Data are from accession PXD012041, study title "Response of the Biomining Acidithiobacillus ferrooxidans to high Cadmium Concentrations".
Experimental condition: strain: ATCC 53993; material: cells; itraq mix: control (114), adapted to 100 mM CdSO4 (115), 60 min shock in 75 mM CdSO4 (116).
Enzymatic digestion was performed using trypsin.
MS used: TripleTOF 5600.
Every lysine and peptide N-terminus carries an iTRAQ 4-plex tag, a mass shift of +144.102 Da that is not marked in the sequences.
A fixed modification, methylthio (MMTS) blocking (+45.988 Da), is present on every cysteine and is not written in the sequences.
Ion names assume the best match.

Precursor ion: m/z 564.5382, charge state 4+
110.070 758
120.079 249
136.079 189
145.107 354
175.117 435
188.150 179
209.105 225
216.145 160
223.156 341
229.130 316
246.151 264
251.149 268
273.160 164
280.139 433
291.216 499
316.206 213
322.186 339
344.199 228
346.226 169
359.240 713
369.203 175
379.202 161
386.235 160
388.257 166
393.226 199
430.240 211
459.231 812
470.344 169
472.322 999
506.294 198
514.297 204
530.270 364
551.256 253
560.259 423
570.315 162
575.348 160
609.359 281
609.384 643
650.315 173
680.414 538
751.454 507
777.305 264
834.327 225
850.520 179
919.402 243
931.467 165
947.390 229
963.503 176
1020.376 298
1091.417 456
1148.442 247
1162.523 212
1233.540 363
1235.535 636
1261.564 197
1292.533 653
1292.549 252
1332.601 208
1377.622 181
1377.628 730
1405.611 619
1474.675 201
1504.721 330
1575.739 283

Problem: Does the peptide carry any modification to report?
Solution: Modifications to report: none.

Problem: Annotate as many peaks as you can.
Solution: Imm-H 110.070; y1 175.117; a1 188.150; int(AH) 209.105; b1 216.145; int(HI-28) 223.156; y2-17 229.130; int(HI) 251.149; int(AAH) 280.139; a3 316.206; int(AHI) 322.186; b3 344.199; y3 359.240; int(AAHI) 393.226; b4 459.231; y4 472.322; b5 530.270; y5 609.384; y6 680.414; y7 751.454; y8 850.520; b8-17 947.390; b11 1235.535; b12 1292.549; a13 1377.628; b13 1405.611; b14 1504.721; b15 1575.739

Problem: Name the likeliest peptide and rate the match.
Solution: AGADACERVGDGLVAAHIIAR
Estimated probability: 99%
Alternative assignments: none

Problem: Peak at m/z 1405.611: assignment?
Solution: mz=1405.611; ion=b13; description=the first 13 residues (AGADACERVGDGL), charge 1+

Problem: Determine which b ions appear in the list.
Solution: b1, b3, b4, b5, b11, b12, b13, b14 and b15.